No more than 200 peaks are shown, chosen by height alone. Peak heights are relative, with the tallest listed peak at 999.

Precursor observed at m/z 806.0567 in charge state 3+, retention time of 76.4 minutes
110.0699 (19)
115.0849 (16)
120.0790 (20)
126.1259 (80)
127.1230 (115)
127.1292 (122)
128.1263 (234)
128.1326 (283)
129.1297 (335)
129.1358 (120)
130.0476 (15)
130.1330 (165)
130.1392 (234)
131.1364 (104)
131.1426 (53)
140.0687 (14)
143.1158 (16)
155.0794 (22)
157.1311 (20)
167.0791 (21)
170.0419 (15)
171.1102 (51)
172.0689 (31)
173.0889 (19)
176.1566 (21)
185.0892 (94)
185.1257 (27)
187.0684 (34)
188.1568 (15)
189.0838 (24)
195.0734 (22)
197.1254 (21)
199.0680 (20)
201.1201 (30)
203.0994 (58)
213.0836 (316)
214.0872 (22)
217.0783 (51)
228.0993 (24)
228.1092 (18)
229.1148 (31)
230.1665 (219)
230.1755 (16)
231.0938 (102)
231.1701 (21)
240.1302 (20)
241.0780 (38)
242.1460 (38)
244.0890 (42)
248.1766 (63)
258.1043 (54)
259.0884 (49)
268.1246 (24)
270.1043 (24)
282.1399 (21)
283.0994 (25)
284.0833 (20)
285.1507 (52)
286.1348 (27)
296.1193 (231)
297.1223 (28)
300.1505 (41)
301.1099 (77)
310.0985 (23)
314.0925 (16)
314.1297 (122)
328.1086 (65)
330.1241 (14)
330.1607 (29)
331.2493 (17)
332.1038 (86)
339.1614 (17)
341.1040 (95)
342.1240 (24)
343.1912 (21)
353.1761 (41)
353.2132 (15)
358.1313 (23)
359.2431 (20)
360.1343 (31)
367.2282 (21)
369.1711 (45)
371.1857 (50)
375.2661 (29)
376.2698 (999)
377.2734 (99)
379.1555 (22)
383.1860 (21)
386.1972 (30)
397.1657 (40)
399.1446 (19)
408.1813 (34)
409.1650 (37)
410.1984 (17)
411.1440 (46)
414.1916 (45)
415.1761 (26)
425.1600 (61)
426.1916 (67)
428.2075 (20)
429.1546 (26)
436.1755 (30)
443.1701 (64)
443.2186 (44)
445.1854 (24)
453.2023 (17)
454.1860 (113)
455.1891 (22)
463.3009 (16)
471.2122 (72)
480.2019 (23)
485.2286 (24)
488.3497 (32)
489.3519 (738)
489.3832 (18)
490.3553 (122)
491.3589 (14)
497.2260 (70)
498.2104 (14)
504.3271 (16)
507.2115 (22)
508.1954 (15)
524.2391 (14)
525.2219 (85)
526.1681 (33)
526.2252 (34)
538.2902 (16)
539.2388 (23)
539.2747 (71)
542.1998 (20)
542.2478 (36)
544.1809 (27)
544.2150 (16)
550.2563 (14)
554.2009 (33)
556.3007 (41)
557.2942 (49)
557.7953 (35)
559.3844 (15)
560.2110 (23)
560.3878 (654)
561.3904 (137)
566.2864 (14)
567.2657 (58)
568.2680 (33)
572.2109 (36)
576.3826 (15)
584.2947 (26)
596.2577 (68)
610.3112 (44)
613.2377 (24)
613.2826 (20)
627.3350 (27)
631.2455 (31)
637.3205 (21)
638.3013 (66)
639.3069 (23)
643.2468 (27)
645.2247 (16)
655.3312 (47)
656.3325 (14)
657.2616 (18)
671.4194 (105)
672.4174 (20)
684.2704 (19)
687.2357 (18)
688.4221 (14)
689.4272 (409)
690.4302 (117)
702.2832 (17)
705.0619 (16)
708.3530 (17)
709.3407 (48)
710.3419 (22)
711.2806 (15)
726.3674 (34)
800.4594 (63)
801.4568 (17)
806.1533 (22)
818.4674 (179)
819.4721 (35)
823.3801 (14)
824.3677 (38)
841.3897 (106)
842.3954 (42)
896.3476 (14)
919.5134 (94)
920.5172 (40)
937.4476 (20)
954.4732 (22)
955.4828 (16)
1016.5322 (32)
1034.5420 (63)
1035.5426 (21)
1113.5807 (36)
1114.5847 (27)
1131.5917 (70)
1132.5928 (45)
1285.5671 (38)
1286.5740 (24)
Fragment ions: 126.1259 = reporter ion, 127.1230 = reporter ion, 127.1292 = reporter ion, 128.1263 = reporter ion, 128.1326 = reporter ion, 129.1297 = reporter ion, 129.1358 = reporter ion, 130.1330 = reporter ion, 130.1392 = reporter ion, 131.1364 = reporter ion, 131.1426 = reporter ion, 143.1158 = a2, 157.1311 = internal-LA-CO, 171.1102 = b2, 172.0689 = internal-GN, 185.0892 = internal-DP-CO, 185.1257 = internal-LA, 187.0684 = internal-EG, 189.0838 = internal-TD-CO, 199.0680 = internal-TD-H2O, 201.1201 = internal-DL-CO, 203.0994 = internal-TE-CO, 213.0836 = internal-DP, 214.0872 = internal-DP M+1, 217.0783 = internal-TD, 229.1148 = internal-DL, 230.1665 = cleaved tag, 231.0938 = internal-TE, 231.1701 = cleaved tag M+1, 241.0780 = internal-EE-H2O, 242.1460 = internal-GLA, 244.0890 = internal-NE, 258.1043 = internal-AAD, 259.0884 = internal-EE, 268.1246 = b3-NH3, 282.1399 = internal-EGL-H2O, 283.0994 = internal-GNE-H2O, 285.1507 = b3, 296.1193 = internal-PDT-H2O, 297.1223 = internal-PDT-H2O M+1, 300.1505 = internal-EGL, 301.1099 = internal-GNE, 314.0925 = internal-TDD-H2O, 314.1297 = internal-PDT, 328.1086 = internal-DDP, 330.1241 = internal-EEA, 330.1607 = internal-DLT, 332.1038 = internal-TDD, 342.1240 = internal-TEE-H2O, 358.1313 = internal-GNEG, 359.2431 = y1-NH3, 360.1343 = internal-TEE, 371.1857 = internal-EGLA, 376.2698 = y1, 377.2734 = y1 M+1, 386.1972 = a4, 397.1657 = b4-NH3, 414.1916 = b4, 429.1546 = internal-TDDP, 443.1701 = internal-PDTE, 443.2186 = a5, 445.1854 = internal-DLTD, 453.2023 = b5-H2O, 454.1860 = b5-NH3, 455.1891 = b5-NH3 M+1, 471.2122 = b5, 489.3519 = y2, 490.3553 = y2 M+1, 491.3589 = y2 M+2, 556.3007 = a6, 557.2942 = y8-H2O^2, 557.7953 = y8-H2O^2 M+1, 560.3878 = y3, 561.3904 = y3 M+1, 566.2864 = b6-H2O, 567.2657 = b6-NH3, 568.2680 = b6-NH3 M+1, 572.2109 = internal-PDTEE, 584.2947 = b6, 627.3350 = a7, 637.3205 = b7-H2O, 638.3013 = b7-NH3, 639.3069 = b7-NH3 M+1, 643.2468 = internal-PDTEEA, 655.3312 = b7, 656.3325 = b7 M+1, 671.4194 = y4-H2O, 672.4174 = y4-H2O M+1, 689.4272 = y4, 690.4302 = y4 M+1, 708.3530 = b8-H2O, 709.3407 = b8-NH3, 710.3419 = b8-NH3 M+1, 726.3674 = b8, 800.4594 = y5-H2O, 801.4568 = y5-H2O M+1, 818.4674 = y5, 819.4721 = y5 M+1, 823.3801 = b9-H2O, 824.3677 = b9-NH3, 841.3897 = b9, 842.3954 = b9 M+1, 919.5134 = y6, 920.5172 = y6 M+1, 937.4476 = b10-NH3, 954.4732 = b10, 955.4828 = b10 M+1, 1016.5322 = y7-H2O, 1034.5420 = y7, 1035.5426 = y7 M+1, 1113.5807 = y8-H2O, 1114.5847 = y8-H2O M+1, 1131.5917 = y8, 1132.5928 = y8 M+1, 1285.5671 = b13, 1286.5740 = b13 M+1
Top hit: IGNEGLAADLTDDPDTEEALK[TMT6plex]
Estimated probability: 99%
Mods: a TMT 6/10/11-plex tag on K21 | Molecular formula: C99[13C]4H167N24[15N]O41 | Error: -15.4 ppm | Cleavages seen: 17 of 20 | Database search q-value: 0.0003 | Precursor neutral mass: 2415.148 Da | Order not fixed by the main ion series: I1-G2, T11-D13

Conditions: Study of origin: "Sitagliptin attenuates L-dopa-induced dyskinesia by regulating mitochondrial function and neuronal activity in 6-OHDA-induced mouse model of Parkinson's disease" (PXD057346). The sample is from Mus musculus. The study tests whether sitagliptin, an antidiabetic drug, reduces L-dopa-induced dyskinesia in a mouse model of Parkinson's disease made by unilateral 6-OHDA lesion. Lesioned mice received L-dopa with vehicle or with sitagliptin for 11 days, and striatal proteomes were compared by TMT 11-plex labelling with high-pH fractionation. Experimental condition: run type: fraction series; material: striatum; mixed conditions: vehicle + L-dopa and sitagliptin + L-dopa; fraction: fraction 09. Cleavage enzyme: trypsin. Data were collected with HCD fragmentation on Orbitrap Exploris 240.